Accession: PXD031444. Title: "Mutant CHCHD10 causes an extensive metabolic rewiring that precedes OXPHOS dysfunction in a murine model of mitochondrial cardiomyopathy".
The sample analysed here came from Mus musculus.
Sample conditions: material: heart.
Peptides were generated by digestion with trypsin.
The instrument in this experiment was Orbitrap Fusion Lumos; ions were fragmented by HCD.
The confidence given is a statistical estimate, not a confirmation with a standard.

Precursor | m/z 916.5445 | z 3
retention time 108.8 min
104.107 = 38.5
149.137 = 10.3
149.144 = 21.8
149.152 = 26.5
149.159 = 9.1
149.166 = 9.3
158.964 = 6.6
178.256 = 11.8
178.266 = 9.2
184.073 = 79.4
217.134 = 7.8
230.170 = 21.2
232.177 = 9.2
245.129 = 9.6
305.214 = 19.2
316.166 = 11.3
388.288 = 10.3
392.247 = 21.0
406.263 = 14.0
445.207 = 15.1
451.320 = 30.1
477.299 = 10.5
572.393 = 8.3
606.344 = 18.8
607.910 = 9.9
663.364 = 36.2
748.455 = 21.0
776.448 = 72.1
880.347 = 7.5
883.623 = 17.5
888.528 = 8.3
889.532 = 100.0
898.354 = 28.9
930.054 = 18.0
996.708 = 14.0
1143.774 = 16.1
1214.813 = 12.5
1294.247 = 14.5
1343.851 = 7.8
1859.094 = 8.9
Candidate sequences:
1. [TMTpro]-TAEGLLPFAEAEAFLK[TMTpro]K[TMTpro], probability 99%
Chemical formula: C110[13C]21H210N22[15N]6O34
Calculated mass: 2746.6091 Da
Precursor mass error: +0.9 ppm
Share of listed intensity explained: 58%
Backbone bonds with an ion: 12 of 16
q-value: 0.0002
From protein: MAP7 domain-containing protein 1 (Map7d1, A2AJI0)
Residues: 818-834
Species: Mus musculus
Explained peaks: {"internal PF-CO": 217.13, "internal PF": 245.13, "intact tag": 305.21, "internal PFA": 316.17, "b1": 406.26, "internal PFAE": 445.21, "y1": 451.32, "b2": 477.30, "y4++": 572.39, "b3": 606.34, "y5++": 607.91, "b4": 663.36, "a5": 748.46, "b5": 776.45, "y2": 883.62, "b6": 889.53, "y11++": 930.05, "y3": 996.71, "y4": 1143.77, "y5": 1214.81, "y6": 1343.85, "y11": 1859.09}